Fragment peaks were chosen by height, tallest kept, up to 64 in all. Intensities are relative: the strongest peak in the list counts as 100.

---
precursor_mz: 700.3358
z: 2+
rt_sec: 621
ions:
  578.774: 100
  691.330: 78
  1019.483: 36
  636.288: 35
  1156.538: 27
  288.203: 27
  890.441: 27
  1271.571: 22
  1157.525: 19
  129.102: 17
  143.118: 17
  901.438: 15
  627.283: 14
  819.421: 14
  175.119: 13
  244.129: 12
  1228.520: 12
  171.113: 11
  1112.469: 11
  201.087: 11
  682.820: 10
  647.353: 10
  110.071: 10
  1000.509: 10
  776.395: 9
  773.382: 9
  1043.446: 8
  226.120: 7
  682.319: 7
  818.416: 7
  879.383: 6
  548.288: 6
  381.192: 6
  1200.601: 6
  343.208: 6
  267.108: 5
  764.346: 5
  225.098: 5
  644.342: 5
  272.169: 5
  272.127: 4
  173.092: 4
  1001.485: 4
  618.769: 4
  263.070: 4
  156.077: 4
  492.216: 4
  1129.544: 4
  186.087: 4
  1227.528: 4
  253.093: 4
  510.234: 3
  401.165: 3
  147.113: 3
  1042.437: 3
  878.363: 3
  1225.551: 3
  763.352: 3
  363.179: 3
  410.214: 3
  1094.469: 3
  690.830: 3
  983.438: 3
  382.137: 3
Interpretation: KN[Deamidated]HENEVMELR - near certain
Modified residues: deamidation on N2 | Precursor error: +0.6 ppm | Cleavages seen: 10 of 10 | Order not fixed by the main ion series: none
Fragment matches:
175.119,y1
288.203,y2
548.288,y4
647.353,y5
776.395,y6
890.441,y7
1019.483,y8
1156.538,y9
578.774,y9++
1271.571,y10
636.288,y10++
244.129,b2
381.192,b3
510.234,b4
492.216,b8++
1112.469,b9
1225.551,b10
627.283,y10-H2O++
226.120,b2-H2O
363.179,b3-H2O
691.330,precursor-H2O++
225.098,N[Deamidated]H-CO internal
253.093,N[Deamidated]H internal
267.108,HE internal
382.137,N[Deamidated]HE internal
110.071,imm(H)

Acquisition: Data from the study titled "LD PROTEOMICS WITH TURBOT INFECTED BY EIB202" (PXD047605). Sample: Scophthalmus maximus. Experimental condition: material: liver lipid droplets; time: 48 hours post-injection; treatment: PBS injection (control). Digested with trypsin. The mass spectrometer used was Q Exactive HF, with HCD as the fragmentation method.